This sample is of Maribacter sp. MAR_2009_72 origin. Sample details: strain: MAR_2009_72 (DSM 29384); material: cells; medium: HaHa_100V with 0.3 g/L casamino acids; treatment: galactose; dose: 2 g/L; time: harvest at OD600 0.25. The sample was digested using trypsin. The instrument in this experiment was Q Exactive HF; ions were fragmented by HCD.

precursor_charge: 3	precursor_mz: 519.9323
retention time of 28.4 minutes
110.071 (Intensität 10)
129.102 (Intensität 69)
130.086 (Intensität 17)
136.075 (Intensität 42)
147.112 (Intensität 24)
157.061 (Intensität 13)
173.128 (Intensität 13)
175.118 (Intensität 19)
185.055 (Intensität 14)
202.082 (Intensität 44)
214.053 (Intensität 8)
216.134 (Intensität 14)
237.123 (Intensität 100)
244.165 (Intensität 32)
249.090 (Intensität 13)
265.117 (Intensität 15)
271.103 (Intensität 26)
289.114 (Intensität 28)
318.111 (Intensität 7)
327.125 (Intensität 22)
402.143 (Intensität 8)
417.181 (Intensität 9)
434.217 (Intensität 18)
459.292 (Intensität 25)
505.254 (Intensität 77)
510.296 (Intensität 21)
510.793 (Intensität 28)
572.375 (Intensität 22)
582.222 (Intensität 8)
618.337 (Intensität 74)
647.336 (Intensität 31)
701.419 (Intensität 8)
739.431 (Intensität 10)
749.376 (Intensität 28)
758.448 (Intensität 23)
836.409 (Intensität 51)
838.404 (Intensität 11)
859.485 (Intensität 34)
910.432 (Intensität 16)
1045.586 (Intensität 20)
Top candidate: TYTM[Oxidation]SVTGELSKPK [0.99]
Mods: oxidation on M4; Elemental formula: C67H112N16O24S; Calculated monoisotopic mass: 1556.7756 Da; Precursor mass error: -0.3 ppm; Explained intensity: 42%; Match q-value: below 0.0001; Precursor neutral mass: 1556.775 Da
Ions assigned: {"y1+": 147.112, "y2+": 244.165, "y4+": 459.292, "y5+": 572.375, "y6+": 701.419, "y8+": 859.485, "y10+": 1045.586, "y12++": 647.336, "b2+": 265.117, "y1-H2O+": 129.102, "y1-NH3+": 130.086, "b5-H2O+": 582.222, "a2+": 237.123, "imm(Y)": 136.075}
Likely also present: SNSMIAMQR/2 at m/z 519.25, with y1+ 175.118, b2+ 202.082, b3+ 289.114, y3+ 434.217, y4+ 505.254, y5+ 618.337, y6+ 749.376, y7+ 836.409